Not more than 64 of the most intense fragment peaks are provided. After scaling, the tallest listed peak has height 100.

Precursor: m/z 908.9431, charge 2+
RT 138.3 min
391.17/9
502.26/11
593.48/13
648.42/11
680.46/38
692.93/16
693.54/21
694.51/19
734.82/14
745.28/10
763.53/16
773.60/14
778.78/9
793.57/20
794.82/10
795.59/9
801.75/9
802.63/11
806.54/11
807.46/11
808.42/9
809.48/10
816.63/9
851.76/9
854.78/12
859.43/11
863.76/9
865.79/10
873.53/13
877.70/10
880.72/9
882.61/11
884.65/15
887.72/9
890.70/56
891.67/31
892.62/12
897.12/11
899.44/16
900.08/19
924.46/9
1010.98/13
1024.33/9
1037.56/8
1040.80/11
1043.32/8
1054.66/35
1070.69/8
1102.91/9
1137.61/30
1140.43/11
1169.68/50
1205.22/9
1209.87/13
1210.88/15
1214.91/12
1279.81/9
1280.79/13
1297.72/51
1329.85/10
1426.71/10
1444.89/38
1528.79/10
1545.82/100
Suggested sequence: [+57.0215]-TITFQDFNLSSDLMK
Certainty: uncertain, 50%
Neutral mass: 1815.872 Da
Ions assigned: 1545.82 is y13, 1297.72 is y11, 1169.68 is y10, 680.46 is y6, 1444.89 is y12, 1054.66 is y9, 1137.61 is b9, 793.57 is y7, 900.08 is precursor-H2O^2+, 763.53 is b6, 773.60 is y13^2+, 593.48 is y5, 648.42 is b5, 1528.79 is y13-NH3, 1426.71 is b12

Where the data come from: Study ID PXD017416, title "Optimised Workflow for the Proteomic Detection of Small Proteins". Species: Bacillus subtilis subsp. subtilis str. 168. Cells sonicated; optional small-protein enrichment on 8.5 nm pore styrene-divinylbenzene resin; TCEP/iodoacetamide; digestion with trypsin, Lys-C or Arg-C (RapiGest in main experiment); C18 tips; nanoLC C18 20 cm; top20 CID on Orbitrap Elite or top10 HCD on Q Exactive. Sample conditions: strain: 168 trp+; material: cells; extract: trypsin digest; method: LTQ Orbitrap Elite, CID. Digest: trypsin. Fragmentation method: CID. MS2 resolution: low (0.5 m/z tolerance).